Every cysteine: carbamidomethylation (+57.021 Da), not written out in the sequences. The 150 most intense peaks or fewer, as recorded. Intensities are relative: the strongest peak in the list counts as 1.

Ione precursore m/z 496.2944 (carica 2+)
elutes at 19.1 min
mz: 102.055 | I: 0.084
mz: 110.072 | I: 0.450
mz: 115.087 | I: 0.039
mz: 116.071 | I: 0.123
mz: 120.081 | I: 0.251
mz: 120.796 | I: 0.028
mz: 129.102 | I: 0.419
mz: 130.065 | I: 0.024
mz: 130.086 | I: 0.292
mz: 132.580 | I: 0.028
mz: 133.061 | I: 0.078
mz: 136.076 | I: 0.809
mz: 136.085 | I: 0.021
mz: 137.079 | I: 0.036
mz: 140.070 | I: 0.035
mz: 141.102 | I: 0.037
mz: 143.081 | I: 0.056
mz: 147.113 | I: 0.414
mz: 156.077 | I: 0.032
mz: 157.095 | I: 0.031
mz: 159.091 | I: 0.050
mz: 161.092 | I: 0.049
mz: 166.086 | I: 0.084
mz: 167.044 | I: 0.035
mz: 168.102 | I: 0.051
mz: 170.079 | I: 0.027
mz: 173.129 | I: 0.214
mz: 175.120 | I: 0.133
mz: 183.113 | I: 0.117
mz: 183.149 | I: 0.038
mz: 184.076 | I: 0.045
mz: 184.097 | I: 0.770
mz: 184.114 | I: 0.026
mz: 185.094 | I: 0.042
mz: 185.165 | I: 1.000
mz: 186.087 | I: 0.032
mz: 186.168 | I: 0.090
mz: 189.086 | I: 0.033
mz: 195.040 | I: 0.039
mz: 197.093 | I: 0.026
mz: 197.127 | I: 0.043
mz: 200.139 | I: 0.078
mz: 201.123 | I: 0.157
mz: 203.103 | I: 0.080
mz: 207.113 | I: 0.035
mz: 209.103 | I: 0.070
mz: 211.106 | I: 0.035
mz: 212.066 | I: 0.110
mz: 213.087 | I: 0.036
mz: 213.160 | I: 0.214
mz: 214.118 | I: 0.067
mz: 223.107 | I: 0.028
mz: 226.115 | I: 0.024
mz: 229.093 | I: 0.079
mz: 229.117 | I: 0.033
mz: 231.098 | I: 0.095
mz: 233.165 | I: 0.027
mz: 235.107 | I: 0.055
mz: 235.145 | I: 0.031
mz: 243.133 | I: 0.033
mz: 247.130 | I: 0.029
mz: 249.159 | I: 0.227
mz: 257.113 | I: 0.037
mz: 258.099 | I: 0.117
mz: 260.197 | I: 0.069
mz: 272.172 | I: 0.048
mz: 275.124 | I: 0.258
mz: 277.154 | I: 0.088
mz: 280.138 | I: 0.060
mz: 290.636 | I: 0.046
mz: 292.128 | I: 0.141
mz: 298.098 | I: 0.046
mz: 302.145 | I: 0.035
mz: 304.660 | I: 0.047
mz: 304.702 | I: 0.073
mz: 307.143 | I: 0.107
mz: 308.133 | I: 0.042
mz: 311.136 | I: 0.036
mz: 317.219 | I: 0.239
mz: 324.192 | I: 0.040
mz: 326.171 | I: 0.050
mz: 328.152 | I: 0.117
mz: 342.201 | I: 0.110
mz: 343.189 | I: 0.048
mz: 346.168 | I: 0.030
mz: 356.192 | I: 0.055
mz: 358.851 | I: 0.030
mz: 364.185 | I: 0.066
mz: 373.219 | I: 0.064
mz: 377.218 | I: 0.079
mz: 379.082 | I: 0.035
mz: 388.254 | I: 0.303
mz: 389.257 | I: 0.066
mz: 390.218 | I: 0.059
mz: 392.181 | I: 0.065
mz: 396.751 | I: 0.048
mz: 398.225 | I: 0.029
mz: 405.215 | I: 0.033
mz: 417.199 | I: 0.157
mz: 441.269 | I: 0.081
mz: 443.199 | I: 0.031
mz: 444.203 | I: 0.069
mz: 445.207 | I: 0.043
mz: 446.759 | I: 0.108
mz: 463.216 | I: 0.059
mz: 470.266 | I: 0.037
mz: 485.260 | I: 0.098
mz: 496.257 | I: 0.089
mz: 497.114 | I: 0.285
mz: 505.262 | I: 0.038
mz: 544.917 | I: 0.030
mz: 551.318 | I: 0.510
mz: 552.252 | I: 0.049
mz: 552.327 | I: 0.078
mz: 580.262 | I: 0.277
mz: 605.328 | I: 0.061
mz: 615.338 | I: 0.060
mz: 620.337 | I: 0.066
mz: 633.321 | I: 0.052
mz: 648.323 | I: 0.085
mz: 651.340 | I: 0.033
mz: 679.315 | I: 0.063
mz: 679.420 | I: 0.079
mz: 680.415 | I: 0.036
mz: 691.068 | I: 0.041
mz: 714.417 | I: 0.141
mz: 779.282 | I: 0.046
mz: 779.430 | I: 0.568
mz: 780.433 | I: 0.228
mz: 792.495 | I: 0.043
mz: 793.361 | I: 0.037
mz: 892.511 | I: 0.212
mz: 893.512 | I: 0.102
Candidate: VLK[Succinyl]YAGLK, probability 99%
Elemental formula: C47H78N10O13
Monoisotopic mass: 990.5750 Da
Error: -0.7 ppm
Explained intensity: 42%
Source protein: Acetyl-CoA acetyltransferase, mitochondrial (Acat1, Q8QZT1)
Location: 333-340
Neutral mass: 990.574 Da
Residues whose order the peaks leave open: none
Marked peaks: 147.113 y1; 260.197 y2; 317.219 y3; 388.254 y4; 551.318 y5; 779.430 y6; 390.218 y6++; 892.511 y7; 446.759 y7++; 213.160 b2; 441.269 b3; 129.102 y1-H2O; 130.086 y1-NH3; 185.165 a2; 292.128 YAG internal; 405.215 YAGL internal; 463.216 K[Succinyl]YA internal; 505.262 LK[Succinyl]Y internal; 136.076 Y immonium; 137.079 Y immonium isotope; 186.168 a2 isotope; 389.257 y4 isotope; 780.433 y6 isotope; 893.512 y7 isotope

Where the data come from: The sample derives from Mus musculus. Experimental condition: strain: C57BL/6; material: brain tissue; treatment: sham (saline injection); time: 3 days after surgery; extract: succinyllysine-enriched peptides. Protease: trypsin. Fragmentation by HCD; spectra measured on Q Exactive HF.